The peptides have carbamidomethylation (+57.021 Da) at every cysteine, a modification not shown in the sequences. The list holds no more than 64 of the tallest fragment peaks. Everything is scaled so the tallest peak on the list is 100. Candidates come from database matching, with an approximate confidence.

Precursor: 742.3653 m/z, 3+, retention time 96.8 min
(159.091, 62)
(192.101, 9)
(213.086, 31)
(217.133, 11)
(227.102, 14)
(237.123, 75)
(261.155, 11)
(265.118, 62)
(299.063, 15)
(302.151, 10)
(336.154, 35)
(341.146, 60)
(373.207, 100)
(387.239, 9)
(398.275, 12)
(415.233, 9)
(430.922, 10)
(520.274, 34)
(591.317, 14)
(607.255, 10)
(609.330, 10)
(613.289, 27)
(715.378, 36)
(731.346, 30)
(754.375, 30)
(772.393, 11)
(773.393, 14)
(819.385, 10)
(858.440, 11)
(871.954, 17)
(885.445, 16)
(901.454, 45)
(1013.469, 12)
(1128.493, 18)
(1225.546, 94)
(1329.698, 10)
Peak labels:
159.091 → immonium W
213.086 → internal-PD
227.102 → internal-PE
302.151 → internal-VMA
341.146 → internal-PDQ
373.207 → y3
398.275 → b4
520.274 → y4
591.317 → y5
613.289 → y10^2
715.378 → b7
754.375 → y6
901.454 → b8
1013.469 → y8
1128.493 → y9
1225.546 → y10
Proposed peptide: GIKVMADWVPDQMYAFPEK - 99%
Modifications: none
Chemical formula: C103H153N23O28S2
Monoisotopic mass: 2224.0697 Da
Precursor error: +2.0 ppm
Share of listed intensity explained: 61%
Cleavages seen: 10 of 18
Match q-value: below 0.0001
Source protein: Glucosyltransferase-I (gtfB, P08987)

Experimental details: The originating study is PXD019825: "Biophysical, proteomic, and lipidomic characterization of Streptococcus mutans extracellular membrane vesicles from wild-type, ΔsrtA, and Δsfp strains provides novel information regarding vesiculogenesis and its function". Sample origin: Streptococcus mutans serotype C. The sample: material: cytoplasmic membrane; medium: Terleckyj defined medium; genotype: sfp deletion. Digested with trypsin. Recorded on Q Exactive HF.